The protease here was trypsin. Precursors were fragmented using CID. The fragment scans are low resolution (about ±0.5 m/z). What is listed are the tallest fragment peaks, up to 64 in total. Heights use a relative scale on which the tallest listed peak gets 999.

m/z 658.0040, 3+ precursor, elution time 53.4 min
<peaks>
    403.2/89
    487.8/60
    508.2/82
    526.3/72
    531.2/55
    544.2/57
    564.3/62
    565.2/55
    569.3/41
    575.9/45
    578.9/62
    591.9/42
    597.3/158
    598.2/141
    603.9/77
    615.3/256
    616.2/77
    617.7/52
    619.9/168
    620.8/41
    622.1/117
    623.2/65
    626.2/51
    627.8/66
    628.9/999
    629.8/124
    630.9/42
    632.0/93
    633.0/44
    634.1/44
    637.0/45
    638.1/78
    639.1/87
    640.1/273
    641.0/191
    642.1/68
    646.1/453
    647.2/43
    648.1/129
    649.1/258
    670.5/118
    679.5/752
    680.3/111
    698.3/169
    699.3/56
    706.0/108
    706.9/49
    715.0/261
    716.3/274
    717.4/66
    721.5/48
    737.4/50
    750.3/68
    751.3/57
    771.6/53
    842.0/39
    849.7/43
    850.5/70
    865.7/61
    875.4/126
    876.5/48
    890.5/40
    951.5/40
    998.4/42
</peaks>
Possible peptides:
- ELTSLATPGQVDQTQLDR [99%]
Formula: C82H138N24O32; Calculated monoisotopic mass: 1970.9909 Da; Matched intensity: 49%; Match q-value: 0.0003; Observed mass: 1970.990 Da; Order not shown by the fragments: E1-L5, P8-Q10, D12-T14, L16-R18
Peak assignments: 403.2 is y(3), 531.2 is y(4), 875.4 is y(7), 628.9 is y(11)^2, 679.5 is y(12)^2, 715.0 is y(13)^2, 544.2 is b(5), 615.3 is b(6), 716.3 is b(7), 998.4 is b(10), 619.9 is y(11)-H2O^2, 706.0 is y(13)-H2O^2, 597.3 is b(6)-H2O, 698.3 is b(7)-H2O, 616.2 is b(6) iso1, 699.3 is b(7)-H2O iso1, 717.4 is b(7) iso1, 876.5 is y(7) iso1